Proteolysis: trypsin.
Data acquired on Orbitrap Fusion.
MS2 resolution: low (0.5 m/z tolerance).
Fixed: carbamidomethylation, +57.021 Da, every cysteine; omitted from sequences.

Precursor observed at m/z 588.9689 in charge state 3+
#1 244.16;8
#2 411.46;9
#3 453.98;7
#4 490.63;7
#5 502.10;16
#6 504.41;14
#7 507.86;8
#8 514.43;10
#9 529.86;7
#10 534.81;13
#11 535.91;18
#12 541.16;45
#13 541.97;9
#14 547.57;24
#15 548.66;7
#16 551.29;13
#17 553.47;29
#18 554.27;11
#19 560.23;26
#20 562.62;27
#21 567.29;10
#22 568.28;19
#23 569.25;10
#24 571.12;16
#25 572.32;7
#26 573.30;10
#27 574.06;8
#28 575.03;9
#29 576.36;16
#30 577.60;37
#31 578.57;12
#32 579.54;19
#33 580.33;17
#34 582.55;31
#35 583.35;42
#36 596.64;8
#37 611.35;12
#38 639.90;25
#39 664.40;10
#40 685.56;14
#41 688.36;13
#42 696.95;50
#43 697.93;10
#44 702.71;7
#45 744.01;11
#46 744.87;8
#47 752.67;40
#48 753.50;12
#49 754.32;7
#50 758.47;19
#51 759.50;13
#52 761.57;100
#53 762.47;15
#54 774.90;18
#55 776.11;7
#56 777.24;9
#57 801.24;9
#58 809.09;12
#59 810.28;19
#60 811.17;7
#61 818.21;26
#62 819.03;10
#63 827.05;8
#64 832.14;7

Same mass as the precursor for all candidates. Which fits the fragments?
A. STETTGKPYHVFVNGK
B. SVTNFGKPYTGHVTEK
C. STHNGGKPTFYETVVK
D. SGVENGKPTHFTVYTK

D, which is SGVENGKPTHFTVYTK. Compare the matched b and y ions: 3 for A, 4 for B, 5 for C and 13 for D.

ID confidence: very strong, 99%
Fragment assignments: 758.47 -> y6; 547.57 -> y9++; 639.90 -> y11++; 696.95 -> y12++; 761.57 -> y13++; 541.16 -> y14+++; 244.16 -> b3; 504.41 -> b10++; 577.60 -> b11++; 611.35 -> y5 or y10++; 583.35 -> precursor-H2O+++